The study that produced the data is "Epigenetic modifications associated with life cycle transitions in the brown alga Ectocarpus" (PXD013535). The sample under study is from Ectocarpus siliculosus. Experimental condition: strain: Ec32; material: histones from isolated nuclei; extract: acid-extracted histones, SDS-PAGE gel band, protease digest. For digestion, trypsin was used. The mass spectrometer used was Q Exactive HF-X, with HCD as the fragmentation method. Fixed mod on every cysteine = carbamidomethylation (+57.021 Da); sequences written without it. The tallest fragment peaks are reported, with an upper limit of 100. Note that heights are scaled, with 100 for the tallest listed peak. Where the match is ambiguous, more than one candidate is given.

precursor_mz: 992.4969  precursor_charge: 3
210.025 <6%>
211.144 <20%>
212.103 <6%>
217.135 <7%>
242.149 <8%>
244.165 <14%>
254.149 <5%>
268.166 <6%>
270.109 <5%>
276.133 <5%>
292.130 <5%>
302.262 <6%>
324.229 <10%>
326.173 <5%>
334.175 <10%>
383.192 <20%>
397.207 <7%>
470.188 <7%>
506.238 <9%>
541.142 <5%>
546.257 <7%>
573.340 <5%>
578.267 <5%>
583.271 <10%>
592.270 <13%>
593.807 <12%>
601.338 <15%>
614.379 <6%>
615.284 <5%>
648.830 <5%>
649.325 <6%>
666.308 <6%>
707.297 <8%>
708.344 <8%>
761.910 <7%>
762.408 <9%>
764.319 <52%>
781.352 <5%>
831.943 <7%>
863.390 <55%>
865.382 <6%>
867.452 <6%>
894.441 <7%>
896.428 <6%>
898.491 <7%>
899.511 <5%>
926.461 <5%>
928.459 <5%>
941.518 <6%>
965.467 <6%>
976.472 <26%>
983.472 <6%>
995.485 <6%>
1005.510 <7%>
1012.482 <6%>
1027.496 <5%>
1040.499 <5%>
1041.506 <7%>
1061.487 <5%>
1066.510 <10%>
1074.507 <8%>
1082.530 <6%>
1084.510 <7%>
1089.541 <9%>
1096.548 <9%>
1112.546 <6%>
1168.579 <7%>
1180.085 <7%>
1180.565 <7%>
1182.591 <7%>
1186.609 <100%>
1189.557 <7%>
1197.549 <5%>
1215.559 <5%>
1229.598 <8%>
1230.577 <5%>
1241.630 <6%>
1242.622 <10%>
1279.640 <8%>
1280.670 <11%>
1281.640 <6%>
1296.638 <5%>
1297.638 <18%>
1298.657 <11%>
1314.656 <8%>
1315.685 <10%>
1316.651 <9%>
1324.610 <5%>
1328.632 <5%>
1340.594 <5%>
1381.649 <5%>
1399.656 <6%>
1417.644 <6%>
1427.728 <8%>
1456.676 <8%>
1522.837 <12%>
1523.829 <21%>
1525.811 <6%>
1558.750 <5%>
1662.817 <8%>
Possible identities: no peptide assigned